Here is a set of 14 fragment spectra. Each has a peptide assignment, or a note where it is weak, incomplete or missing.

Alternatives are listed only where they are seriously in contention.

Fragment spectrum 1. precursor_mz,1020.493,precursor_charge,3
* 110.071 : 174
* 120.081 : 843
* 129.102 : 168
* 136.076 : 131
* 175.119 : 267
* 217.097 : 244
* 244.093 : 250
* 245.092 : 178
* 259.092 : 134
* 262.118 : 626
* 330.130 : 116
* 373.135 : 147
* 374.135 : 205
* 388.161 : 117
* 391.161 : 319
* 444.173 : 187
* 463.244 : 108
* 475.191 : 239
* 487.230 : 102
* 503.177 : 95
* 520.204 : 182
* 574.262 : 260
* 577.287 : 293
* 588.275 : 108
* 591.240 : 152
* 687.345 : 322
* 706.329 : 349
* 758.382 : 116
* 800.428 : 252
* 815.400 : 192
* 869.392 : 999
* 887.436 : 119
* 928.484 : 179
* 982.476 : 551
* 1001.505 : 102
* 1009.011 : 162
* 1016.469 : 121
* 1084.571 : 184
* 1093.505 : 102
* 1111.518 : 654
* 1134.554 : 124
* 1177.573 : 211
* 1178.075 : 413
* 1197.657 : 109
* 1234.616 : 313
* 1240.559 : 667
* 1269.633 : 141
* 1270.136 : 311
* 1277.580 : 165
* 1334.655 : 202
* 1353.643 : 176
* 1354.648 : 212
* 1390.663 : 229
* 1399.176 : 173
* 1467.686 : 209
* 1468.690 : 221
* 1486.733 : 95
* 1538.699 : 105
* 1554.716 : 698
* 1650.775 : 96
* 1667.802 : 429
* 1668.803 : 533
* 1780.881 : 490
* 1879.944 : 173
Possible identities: no reliable match

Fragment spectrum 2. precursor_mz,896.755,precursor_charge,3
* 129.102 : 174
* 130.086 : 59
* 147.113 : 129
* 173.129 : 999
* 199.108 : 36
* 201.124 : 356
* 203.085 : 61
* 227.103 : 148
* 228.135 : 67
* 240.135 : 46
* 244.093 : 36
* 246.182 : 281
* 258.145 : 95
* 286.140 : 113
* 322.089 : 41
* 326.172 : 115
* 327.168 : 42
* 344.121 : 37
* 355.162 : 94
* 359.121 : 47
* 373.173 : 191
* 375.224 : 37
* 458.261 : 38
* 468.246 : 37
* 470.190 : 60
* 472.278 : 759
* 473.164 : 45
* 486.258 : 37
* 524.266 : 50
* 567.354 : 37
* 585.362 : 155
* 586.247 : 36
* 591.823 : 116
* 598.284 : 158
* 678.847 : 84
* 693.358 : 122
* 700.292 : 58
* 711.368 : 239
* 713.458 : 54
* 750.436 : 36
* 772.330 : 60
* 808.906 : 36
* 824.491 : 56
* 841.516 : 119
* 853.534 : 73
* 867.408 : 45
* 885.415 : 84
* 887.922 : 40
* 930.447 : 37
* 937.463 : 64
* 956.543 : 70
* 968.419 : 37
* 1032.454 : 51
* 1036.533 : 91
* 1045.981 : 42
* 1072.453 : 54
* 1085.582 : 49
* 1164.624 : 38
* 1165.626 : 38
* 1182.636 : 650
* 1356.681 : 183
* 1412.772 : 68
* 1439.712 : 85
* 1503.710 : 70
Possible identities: no peptide assigned

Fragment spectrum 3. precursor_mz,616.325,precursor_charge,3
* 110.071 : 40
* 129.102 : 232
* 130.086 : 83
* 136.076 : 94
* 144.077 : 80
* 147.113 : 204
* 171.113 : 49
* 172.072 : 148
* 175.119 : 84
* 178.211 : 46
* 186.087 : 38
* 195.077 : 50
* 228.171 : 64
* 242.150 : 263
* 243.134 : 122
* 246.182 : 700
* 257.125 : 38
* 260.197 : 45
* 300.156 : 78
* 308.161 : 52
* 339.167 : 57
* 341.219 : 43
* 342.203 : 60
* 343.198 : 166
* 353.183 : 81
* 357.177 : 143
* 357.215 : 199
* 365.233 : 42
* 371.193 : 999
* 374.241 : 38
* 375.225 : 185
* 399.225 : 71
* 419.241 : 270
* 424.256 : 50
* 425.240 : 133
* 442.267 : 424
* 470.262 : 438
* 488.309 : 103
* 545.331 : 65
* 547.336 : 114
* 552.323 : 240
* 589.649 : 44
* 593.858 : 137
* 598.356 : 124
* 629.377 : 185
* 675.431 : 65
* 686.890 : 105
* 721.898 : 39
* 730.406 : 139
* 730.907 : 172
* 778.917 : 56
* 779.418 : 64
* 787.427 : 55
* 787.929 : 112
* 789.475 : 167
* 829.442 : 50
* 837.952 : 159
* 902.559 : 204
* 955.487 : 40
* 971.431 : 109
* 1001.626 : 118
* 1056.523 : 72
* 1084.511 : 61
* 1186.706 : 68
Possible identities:
1. (ac)-QTNSDAGQVINKKPFR with an M+2 precursor	90%
2. (ac)-Q(deam)TNSDAGQVINKKPFR with an M+1 precursor	5%
Explained peaks under the best match: {"175.119": "y1", "257.125": "int(AGQ)", "341.219": "int(QVI)", "419.241": "y3", "547.336": "y4", "593.858": "y10 2+", "629.377": "y11 2+", "675.431": "y5", "686.890": "y12 2+", "721.898": "y13-NH3 2+", "730.406": "y13 2+", "730.907": "y13 2+ isotope", "778.917": "y14-NH3 2+", "779.418": "y14-NH3 2+ isotope", "787.427": "y14 2+", "787.929": "y14 2+ isotope", "789.475": "y6", "829.442": "y15-NH3 2+", "837.952": "y15 2+", "902.559": "y7", "1001.626": "y8", "1186.706": "y10"}

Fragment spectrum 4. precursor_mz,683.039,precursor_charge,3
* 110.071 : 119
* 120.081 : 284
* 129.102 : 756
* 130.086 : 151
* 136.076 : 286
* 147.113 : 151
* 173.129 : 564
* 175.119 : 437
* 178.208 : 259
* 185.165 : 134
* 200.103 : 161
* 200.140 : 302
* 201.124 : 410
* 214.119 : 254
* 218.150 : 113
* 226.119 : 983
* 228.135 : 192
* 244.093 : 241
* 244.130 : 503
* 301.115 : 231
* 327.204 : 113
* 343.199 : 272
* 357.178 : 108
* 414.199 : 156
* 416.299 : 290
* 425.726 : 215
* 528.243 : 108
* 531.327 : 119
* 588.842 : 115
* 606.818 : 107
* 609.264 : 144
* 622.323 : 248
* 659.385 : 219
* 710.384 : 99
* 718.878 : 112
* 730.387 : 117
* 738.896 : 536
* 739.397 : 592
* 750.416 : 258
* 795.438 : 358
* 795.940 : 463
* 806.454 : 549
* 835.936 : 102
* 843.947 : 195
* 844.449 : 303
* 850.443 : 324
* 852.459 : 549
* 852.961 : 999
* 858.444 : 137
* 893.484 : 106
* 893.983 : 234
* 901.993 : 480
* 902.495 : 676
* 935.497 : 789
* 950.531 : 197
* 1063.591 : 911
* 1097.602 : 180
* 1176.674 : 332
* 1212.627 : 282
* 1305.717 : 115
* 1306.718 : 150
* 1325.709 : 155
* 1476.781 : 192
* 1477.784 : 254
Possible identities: no peptide assigned

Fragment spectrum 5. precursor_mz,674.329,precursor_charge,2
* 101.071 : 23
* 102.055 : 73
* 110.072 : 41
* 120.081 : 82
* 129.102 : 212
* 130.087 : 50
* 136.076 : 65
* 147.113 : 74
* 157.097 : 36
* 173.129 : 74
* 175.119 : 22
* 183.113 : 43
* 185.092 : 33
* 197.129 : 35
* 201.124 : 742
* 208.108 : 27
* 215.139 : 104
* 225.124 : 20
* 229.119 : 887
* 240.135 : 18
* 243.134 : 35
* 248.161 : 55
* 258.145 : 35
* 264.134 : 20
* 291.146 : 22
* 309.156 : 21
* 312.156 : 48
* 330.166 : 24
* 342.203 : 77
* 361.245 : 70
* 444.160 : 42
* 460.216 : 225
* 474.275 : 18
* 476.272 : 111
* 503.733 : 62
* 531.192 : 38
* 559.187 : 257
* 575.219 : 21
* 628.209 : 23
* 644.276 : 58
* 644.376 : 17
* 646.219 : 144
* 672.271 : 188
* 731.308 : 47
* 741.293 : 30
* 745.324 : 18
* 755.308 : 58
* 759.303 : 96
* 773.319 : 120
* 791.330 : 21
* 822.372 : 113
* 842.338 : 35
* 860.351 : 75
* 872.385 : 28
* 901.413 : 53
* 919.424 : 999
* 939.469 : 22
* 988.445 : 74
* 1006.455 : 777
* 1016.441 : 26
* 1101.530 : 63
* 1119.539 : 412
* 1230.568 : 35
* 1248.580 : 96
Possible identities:
1. LN(deam)ISKTSY(ph)VNK	98%
Explained peaks: {"129.102": "y1-H2O", "130.087": "y1-NH3", "136.076": "imm(Y)", "147.113": "y1", "201.124": "a2", "229.119": "b2", "342.203": "b3", "460.216": "y7 2+", "503.733": "y8 2+", "672.271": "y5-H2O", "773.319": "y6-H2O", "791.330": "y6", "901.413": "y7-H2O", "919.424": "y7", "988.445": "b8", "1006.455": "y8", "1101.530": "y9-H2O", "1119.539": "y9"}

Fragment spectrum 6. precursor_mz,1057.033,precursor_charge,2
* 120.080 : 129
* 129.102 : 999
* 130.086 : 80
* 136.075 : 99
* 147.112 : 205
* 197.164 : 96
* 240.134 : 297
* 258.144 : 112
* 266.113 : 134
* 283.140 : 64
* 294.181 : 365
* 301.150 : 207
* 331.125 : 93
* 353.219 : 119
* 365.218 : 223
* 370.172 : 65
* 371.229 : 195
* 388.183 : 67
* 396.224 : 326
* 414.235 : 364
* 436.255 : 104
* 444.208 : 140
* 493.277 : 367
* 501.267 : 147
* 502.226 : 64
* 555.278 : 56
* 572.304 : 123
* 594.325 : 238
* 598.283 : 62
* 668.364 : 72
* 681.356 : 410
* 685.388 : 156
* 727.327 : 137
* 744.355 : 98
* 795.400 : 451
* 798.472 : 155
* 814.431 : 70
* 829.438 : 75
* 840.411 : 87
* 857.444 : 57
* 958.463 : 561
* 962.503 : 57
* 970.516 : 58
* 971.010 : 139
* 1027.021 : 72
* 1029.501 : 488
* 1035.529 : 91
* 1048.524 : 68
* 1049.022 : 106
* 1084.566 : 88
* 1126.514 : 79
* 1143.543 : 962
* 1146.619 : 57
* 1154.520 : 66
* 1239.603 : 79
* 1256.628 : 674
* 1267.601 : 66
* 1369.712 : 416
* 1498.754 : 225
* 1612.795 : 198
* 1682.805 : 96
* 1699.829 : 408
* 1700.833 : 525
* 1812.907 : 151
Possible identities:
1. (ac)-EKLSNELLNAYNSTGAAFK with an M+1 precursor	60%
2. (ac)-EKLSN(deam)ELLNAYNSTGAAFK	35%
Explained peaks under the best match: {"120.080": "imm(F)", "129.102": "y1-H2O", "130.086": "y1-NH3", "136.075": "imm(Y)", "147.112": "y1", "294.181": "y2", "301.150": "int(TGAA)", "331.125": "int(SNE)", "365.218": "y3", "436.255": "y4", "444.208": "int(LSNE)", "493.277": "y5", "594.325": "y6", "681.356": "y7", "795.400": "y8", "958.463": "y9", "962.503": "y18-NH3 2+", "971.010": "y18 2+", "1029.501": "y10", "1126.514": "y11-NH3", "1143.543": "y11", "1239.603": "y12-NH3", "1256.628": "y12", "1369.712": "y13", "1498.754": "y14", "1612.795": "y15", "1682.805": "y16-NH3", "1699.829": "y16", "1700.833": "y16 isotope", "1812.907": "y17"}

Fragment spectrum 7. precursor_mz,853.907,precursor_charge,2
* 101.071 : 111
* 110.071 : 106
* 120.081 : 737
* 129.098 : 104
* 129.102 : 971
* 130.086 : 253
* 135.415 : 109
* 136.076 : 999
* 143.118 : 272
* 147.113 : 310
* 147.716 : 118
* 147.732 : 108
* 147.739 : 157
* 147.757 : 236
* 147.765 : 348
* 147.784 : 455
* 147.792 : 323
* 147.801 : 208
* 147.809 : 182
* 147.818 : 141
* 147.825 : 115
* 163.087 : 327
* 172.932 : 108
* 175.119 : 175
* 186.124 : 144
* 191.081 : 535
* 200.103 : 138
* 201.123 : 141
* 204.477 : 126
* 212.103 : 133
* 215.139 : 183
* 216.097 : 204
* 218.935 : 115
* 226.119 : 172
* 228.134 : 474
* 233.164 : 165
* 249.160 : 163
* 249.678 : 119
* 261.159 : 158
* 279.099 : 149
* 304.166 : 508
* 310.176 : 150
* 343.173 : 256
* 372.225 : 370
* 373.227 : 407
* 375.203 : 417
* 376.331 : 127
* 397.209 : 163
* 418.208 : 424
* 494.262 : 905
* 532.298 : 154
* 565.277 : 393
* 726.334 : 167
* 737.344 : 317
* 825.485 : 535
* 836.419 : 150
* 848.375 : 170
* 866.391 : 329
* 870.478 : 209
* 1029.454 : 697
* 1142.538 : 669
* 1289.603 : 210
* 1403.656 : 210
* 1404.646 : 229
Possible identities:
1. (ac)-FIN(deam)FLYENEPSYK	90%
Explained peaks: {"120.081": "imm(F)", "129.102": "y1-H2O", "130.086": "y1-NH3", "136.076": "imm(Y)", "147.113": "y1", "310.176": "y2", "397.209": "y3", "494.262": "y4", "737.344": "y6", "848.375": "y7-H2O", "866.391": "y7", "1029.454": "y8", "1142.538": "y9", "1289.603": "y10", "1404.646": "y11"}

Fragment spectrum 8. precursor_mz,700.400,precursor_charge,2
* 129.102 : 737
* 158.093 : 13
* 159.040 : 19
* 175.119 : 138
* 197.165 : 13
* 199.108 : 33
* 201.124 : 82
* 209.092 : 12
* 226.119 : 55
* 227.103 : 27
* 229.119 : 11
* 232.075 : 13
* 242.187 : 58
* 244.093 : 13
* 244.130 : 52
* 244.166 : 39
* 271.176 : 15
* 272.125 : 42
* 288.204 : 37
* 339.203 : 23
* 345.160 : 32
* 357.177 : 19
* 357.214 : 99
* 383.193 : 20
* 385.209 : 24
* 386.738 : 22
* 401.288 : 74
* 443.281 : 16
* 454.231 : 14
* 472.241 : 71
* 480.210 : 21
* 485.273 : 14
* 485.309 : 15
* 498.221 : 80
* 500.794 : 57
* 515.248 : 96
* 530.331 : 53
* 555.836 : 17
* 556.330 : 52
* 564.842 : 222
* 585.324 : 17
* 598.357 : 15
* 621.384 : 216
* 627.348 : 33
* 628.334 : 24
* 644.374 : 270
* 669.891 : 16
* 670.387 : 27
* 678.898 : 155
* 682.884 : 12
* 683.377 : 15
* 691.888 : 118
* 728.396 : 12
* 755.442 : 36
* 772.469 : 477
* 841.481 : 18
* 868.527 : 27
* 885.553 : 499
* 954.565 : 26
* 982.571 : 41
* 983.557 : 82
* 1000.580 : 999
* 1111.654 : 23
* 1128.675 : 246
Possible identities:
1. (ac)-DIKDIKNELIR with an M+1 precursor	99%
Explained peaks: {"158.093": "y1-NH3", "175.119": "y1", "201.124": "int(DI-CO)", "229.119": "int(DI)", "242.187": "int(IK)", "244.093": "int(NE)", "244.130": "int(KD)", "271.176": "y2-NH3", "288.204": "y2", "357.177": "int(NEL)", "357.214": "int(IKD)", "386.738": "y6 2+", "401.288": "y3", "443.281": "y7 2+", "485.273": "int(IKNE)", "485.309": "int(KDIK)", "500.794": "y8 2+", "530.331": "y4", "555.836": "y9-H2O 2+", "556.330": "y9-NH3 2+", "564.842": "y9 2+", "621.384": "y10 2+", "644.374": "y5", "772.469": "y6", "868.527": "y7-NH3", "885.553": "y7", "982.571": "y8-H2O", "983.557": "y8-NH3", "1000.580": "y8", "1111.654": "y9-NH3", "1128.675": "y9"}

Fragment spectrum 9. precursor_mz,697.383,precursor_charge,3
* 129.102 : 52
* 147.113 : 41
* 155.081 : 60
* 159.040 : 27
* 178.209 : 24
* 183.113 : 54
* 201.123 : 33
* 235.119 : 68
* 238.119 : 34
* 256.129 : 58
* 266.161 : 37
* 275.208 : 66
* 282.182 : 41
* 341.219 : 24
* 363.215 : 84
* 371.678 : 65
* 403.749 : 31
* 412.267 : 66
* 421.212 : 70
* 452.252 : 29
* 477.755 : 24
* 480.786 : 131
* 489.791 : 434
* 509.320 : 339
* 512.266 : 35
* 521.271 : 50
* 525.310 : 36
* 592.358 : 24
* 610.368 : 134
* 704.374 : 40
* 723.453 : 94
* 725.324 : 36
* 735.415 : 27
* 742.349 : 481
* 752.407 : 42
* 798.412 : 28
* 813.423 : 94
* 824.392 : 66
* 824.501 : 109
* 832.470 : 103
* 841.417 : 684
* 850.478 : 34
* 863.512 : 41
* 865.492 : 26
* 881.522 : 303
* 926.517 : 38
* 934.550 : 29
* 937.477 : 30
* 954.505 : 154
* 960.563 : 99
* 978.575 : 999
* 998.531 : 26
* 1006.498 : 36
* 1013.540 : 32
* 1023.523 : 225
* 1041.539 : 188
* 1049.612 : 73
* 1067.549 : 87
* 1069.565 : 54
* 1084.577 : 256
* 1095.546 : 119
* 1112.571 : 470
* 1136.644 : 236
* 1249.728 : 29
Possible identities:
1. (ac)-DIERGQ(deam)VLSAPGTITPHKK	90%
Explained peaks: {"129.102": "y1-H2O", "147.113": "y1", "155.081": "int(PG)", "183.113": "int(LS-H2O)", "201.123": "int(LS)", "235.119": "int(PH)", "238.119": "int(SAP-H2O)", "256.129": "int(SAP)", "266.161": "int(HK)", "275.208": "y2", "363.215": "int(PHK)", "403.749": "y7-H2O 2+", "412.267": "y3", "477.755": "b8 2+", "480.786": "y9-H2O 2+", "489.791": "y9 2+", "509.320": "y4", "521.271": "b9 2+", "525.310": "y10 2+", "592.358": "y5-H2O", "610.368": "y5", "723.453": "y6", "824.501": "y7", "863.512": "y8-H2O", "881.522": "y8", "960.563": "y9-H2O", "978.575": "y9", "1049.612": "y10", "1136.644": "y11", "1249.728": "y12"}

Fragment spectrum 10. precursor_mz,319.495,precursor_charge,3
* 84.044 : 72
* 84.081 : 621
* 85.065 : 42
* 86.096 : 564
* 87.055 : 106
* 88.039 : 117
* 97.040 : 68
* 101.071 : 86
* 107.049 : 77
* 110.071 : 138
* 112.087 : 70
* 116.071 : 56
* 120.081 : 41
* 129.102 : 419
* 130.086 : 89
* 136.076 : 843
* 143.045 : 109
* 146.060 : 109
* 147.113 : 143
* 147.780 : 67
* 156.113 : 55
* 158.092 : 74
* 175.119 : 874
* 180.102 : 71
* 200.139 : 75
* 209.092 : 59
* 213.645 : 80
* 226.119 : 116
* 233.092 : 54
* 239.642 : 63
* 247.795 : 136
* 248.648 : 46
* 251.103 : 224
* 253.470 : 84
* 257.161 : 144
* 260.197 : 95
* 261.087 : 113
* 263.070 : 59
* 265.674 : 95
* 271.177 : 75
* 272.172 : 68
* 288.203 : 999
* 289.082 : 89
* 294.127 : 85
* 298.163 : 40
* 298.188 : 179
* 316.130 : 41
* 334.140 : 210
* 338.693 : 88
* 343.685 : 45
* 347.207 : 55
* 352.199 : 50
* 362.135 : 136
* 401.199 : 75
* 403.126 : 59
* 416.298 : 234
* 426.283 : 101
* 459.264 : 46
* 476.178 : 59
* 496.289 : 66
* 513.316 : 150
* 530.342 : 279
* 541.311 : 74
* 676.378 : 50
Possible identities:
1. M(ox)DYNKLR with an M+1 precursor	99%
Explained peaks: {"84.081": "imm(K-NH3)", "86.096": "imm(L/I)", "87.055": "imm(N)", "88.039": "imm(D)", "112.087": "imm(R-NH3)", "136.076": "imm(Y)", "158.092": "y1-NH3", "175.119": "y1", "200.139": "y3-NH3 2+", "257.161": "y4-NH3 2+", "263.070": "b2", "265.674": "y4 2+", "271.177": "y2-NH3", "288.203": "y2", "338.693": "y5-NH3 2+", "347.207": "y5 2+", "362.135": "b3-CH4SO", "416.298": "y3", "476.178": "b4-CH4SO", "513.316": "y4-NH3", "530.342": "y4", "676.378": "y5-NH3"}

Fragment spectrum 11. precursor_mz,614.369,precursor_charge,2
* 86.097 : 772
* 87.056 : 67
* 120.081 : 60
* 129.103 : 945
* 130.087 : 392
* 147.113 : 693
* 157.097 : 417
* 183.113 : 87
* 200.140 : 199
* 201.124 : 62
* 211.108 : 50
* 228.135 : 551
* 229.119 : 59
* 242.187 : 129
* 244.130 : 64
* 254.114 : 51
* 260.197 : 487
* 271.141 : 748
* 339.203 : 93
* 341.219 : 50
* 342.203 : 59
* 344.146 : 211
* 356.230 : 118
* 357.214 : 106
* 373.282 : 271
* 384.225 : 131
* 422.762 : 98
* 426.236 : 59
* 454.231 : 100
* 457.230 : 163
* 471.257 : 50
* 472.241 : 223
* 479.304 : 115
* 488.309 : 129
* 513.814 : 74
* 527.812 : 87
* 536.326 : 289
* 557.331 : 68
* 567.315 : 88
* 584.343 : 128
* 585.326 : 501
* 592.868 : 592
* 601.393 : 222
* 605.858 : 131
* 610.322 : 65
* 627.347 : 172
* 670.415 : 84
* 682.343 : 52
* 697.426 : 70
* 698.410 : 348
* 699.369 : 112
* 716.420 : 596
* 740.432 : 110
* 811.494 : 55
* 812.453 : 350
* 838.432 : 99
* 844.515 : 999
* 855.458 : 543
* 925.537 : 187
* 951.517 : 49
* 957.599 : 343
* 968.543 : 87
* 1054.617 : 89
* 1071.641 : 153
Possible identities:
1. (ac)-LN(deam)IKDIDILK	90%
Explained peaks: {"86.097": "imm(L/I)", "129.103": "y1-H2O", "130.087": "y1-NH3", "147.113": "y1", "201.124": "int(N(deam)I-CO)", "229.119": "int(N(deam)I)", "242.187": "y2-H2O", "244.130": "int(KD)", "260.197": "y2", "342.203": "int(IDI)", "344.146": "int(DID)", "357.214": "int(N(deam)IK)", "373.282": "y3", "422.762": "y7 2+", "457.230": "int(DIDI)", "472.241": "int(N(deam)IKD)", "479.304": "y8 2+", "488.309": "y4", "527.812": "y9-H2O 2+", "601.393": "y5", "698.410": "y6-H2O", "716.420": "y6", "844.515": "y7", "957.599": "y8", "1054.617": "y9-H2O"}

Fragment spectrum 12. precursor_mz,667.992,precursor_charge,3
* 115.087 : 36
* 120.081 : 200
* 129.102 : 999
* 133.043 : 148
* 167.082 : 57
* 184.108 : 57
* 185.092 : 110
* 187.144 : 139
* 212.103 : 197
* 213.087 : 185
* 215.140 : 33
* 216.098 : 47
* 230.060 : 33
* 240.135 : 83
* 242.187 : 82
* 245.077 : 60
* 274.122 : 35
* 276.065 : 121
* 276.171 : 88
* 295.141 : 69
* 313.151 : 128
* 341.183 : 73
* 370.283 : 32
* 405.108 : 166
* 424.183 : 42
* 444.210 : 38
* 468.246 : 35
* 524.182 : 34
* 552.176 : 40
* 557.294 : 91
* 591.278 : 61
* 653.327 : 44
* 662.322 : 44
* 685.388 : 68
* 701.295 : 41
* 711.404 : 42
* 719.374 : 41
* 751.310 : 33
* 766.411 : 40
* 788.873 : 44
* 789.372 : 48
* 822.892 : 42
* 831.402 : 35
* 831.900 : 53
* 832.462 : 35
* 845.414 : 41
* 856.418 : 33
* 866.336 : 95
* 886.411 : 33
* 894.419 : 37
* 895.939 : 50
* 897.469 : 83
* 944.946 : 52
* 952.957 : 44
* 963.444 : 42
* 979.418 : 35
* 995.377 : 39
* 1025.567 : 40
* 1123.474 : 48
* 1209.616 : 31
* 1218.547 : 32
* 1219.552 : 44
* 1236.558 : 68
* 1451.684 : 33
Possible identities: no reliable match

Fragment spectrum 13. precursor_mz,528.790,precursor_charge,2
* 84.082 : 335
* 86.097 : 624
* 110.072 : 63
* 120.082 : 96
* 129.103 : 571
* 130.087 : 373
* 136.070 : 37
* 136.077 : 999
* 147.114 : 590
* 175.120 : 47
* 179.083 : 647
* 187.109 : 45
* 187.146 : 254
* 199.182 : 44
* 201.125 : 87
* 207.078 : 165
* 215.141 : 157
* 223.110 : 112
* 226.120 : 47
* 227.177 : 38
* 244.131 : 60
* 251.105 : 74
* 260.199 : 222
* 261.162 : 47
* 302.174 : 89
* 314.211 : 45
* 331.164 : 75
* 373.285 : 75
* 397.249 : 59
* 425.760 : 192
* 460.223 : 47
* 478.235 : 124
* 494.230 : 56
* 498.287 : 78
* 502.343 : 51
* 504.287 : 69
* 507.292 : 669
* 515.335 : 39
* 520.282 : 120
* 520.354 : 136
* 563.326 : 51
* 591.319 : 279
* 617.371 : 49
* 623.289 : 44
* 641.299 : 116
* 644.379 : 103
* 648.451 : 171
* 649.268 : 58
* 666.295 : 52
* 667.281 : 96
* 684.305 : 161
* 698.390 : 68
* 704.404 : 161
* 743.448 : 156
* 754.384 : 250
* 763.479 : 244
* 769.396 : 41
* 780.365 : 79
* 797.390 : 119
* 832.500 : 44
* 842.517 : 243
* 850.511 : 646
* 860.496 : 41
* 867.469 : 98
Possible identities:
1. (ac)-YSN(deam)KFIIK with an M+1 precursor	90%
Explained peaks: {"84.082": "imm(K-NH3)", "86.097": "imm(L/I)", "120.082": "imm(F)", "129.103": "y1-H2O", "130.087": "y1-NH3", "136.077": "imm(Y)", "147.114": "y1", "199.182": "int(II-CO)", "227.177": "int(II)", "244.131": "int(N(deam)K)", "260.199": "y2", "261.162": "int(FI)", "331.164": "int(SN(deam)K)", "373.285": "y3", "425.760": "y7 2+", "478.235": "int(SN(deam)KF)", "502.343": "y4-H2O", "504.287": "int(N(deam)KFI)", "520.354": "y4", "648.451": "y5", "763.479": "y6", "832.500": "y7-H2O", "850.511": "y7"}

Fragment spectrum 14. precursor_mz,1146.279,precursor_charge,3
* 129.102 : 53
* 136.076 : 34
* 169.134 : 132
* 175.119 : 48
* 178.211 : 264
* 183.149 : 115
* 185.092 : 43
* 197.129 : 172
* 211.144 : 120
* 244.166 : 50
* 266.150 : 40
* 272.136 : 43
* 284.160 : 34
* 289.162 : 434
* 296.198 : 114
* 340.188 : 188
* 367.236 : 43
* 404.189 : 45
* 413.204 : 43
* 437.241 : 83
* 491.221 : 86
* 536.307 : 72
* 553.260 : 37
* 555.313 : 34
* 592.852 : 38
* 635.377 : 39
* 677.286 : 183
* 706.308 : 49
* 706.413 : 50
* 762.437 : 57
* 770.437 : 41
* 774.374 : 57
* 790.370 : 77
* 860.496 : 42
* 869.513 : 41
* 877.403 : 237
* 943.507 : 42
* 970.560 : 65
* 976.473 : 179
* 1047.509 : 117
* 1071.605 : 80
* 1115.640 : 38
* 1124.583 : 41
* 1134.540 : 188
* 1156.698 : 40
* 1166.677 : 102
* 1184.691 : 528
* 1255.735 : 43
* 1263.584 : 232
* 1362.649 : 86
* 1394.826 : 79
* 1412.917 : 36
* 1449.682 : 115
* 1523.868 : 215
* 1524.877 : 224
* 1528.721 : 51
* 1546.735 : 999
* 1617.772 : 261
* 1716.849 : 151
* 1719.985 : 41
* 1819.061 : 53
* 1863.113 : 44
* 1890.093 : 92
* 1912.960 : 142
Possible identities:
1. LKDKGLDVTTLPLEPVVAPSVESAVSLGESN(deam)NR with an M+1 precursor	98%
Explained peaks: {"169.134": "int(PV-CO)", "175.119": "y1", "183.149": "int(LP-CO)", "185.092": "int(PS)", "197.129": "int(PV)", "211.144": "int(LP)", "266.150": "int(PSV-H2O)", "272.136": "y2-NH3", "284.160": "int(PSV)", "289.162": "y2", "296.198": "int(PVV)", "340.188": "b3-NH3", "367.236": "int(PVVA)", "404.189": "y3", "413.204": "int(PSVE)", "437.241": "int(PLEP)", "491.221": "y4", "536.307": "b10 2+", "592.852": "b11 2+", "635.377": "int(PLEPVV)", "677.286": "y6", "762.437": "b14 2+", "770.437": "b7", "790.370": "y7", "860.496": "b16 2+", "869.513": "b8", "877.403": "y8", "970.560": "b9", "976.473": "y9", "1047.509": "y10", "1071.605": "b10", "1134.540": "y11", "1156.698": "a11", "1166.677": "b11-H2O", "1184.691": "b11", "1263.584": "y12", "1362.649": "y13", "1394.826": "b13", "1449.682": "y14", "1523.868": "b14", "1524.877": "b14 isotope", "1528.721": "y15-H2O", "1546.735": "y15", "1617.772": "y16", "1716.849": "y17", "1719.985": "b16", "1819.061": "b17", "1890.093": "b18", "1912.960": "y19"}

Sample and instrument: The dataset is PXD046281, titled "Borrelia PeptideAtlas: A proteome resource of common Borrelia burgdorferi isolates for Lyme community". The sample derives from Borreliella burgdorferi. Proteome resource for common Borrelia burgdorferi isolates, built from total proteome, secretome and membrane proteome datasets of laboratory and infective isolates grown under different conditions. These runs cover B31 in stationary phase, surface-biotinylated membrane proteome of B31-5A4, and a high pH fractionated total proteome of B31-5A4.